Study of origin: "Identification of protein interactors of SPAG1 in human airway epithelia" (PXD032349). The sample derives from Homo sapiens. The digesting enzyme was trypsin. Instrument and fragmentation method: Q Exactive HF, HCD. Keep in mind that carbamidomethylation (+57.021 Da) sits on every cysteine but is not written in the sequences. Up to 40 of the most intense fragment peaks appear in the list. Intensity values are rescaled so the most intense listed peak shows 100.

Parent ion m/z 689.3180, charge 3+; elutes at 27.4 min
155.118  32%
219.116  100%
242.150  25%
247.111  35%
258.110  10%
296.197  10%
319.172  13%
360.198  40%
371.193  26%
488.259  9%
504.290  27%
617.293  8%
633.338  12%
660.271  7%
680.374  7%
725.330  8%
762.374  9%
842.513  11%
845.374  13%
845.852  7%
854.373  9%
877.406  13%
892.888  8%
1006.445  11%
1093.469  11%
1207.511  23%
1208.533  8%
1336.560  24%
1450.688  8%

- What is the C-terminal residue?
  That is arginine (R).

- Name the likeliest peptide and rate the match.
  M[Oxidation]VIQEIENSEDEEGKSGR, probability 99%

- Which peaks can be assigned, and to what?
  y3 (319.172) | y5 (504.290) | y6 (633.338) | y7 (762.374) | y8 (877.406) | y9 (1006.445) | y10 (1093.469) | y11 (1207.511) | y12 (1336.560) | y13++ (725.330) | b2 (247.111) | b3 (360.198) | b4 (488.259) | b5 (617.293) | y12-NH3++ (660.271) | y15-NH3++ (845.374) | b3-CH4SO (296.197) | a2 (219.116) | internal-IQ (242.150) | internal-QE (258.110) | internal-IQE (371.193)

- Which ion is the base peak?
  Peak at m/z 219.116, assigned a2: the first 2 residues (MV), charge 1+, minus CO.

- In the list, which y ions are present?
  y3, y5, y6, y7, y8, y9, y10, y11, y12 and y13.

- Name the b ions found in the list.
  b2, b3, b4 and b5.